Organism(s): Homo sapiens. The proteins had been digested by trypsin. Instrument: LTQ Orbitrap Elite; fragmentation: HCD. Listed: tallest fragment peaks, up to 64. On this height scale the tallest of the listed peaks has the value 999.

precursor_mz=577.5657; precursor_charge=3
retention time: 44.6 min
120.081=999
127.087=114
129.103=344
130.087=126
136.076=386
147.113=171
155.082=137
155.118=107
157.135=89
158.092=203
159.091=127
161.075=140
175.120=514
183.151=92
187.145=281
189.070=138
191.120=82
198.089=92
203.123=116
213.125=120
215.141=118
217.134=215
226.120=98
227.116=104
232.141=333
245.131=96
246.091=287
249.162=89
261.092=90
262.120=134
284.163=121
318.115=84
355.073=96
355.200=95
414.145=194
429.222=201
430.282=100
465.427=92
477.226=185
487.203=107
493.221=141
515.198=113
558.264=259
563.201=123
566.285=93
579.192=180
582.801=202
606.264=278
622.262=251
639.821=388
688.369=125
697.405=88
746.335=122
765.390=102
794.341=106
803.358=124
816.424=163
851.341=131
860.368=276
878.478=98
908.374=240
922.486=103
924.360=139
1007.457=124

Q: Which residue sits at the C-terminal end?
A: Arginine (R)

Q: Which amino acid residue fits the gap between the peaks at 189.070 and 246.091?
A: A difference of 57.021 is observed; it matches glycine (G), residue mass 57.021.

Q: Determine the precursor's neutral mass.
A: The expression (m/z − 1.00728) × 3 evaluates to 1729.675 Da.

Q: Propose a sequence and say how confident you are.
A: MGGM[Oxidation]EGPFGGGMENMGR
Reliability: high

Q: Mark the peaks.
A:
m/z 175.120: y1
m/z 232.141: y2
m/z 477.226: y4
m/z 606.264: y5
m/z 908.374: y9
m/z 189.070: b2
m/z 246.091: b3
m/z 579.192: b6
m/z 158.092: y1-NH3
m/z 161.075: a2
m/z 262.120: int(FGG)
m/z 318.115: int(GME)
m/z 120.081: immonium F

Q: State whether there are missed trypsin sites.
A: None.

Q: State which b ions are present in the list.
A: b2, b3 and b6.

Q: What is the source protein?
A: Heterogeneous nuclear ribonucleoprotein M (HNRNPM, P52272), residues 346 to 362.

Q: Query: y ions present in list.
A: y1, y2, y4, y5 and y9.